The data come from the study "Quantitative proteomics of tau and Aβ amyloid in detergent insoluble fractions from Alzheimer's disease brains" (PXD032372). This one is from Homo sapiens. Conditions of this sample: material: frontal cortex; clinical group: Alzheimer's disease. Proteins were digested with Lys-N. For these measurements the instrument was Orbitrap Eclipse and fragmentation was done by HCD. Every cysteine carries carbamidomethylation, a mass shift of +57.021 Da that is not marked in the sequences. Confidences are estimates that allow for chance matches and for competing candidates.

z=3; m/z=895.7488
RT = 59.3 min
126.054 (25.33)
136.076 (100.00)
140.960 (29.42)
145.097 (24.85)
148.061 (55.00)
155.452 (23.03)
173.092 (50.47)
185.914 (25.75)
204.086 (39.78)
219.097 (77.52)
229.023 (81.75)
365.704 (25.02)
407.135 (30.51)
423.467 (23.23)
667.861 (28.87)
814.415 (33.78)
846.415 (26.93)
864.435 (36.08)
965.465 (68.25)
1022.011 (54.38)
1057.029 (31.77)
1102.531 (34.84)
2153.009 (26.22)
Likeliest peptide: KITRTPQASTYSYETSDLCYTAE, probability 90%
Monoisotopic mass: 2684.2276 Da | Error: -1.1 ppm | Share of listed intensity explained: 52% | Species: Homo sapiens | Neutral mass: 2684.225 Da | Order not shown by the fragments: K1-S12, Y13-T15, S16-D17, C19-T21
Marked peaks:
136.08: Imm-Y
145.10: internal TA-CO
148.06: y1
173.09: internal TA
219.10: y2
667.86: b12++
864.44: b15++
965.47: b17++
1022.01: b18++